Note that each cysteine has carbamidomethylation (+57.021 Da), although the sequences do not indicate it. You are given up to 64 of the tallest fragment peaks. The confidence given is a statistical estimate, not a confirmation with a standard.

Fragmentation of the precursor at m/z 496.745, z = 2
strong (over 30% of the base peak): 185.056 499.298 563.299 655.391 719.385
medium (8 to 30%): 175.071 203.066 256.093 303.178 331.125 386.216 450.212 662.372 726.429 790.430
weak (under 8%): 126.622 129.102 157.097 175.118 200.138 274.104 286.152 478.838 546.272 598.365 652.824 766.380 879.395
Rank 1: DSAGVLM[Oxidation]QR
Conf.: 99%
Elemental formula: C39H69N13O15S | Calculated mass: 991.4757 Da | Bonds covered: 7 of 8 | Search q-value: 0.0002
Peak assignments: 129.102: internal-GV-CO; 157.097: internal-GV; 175.071: a2; 175.118: y1; 185.056: b2-H2O; 203.066: b2; 256.093: b3-H2O; 274.104: b3; 286.152: y2-NH3; 303.178: y2; 331.125: b4; 386.216: y3-CH4SO; 450.212: y3; 499.298: y4-CH4SO; 546.272: y4-NH3; 563.299: y4; 598.365: y5-CH4SO; 655.391: y6-CH4SO; 662.372: y5; 719.385: y6; 726.429: y7-CH4SO; 790.430: y7

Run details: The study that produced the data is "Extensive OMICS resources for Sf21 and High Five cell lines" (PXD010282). Organisms in this study: Spodoptera frugiperda and Trichoplusia ni. Recorded for this sample: strain: High Five; material: cells; extract: tryptic peptides, high pH reversed-phase prefractionated; method: MaxQuant Andromeda peak list, HCD FTMS. enzyme=trypsin. Fragment peaks have been charge-reduced to 1+ wherever their charge could be determined.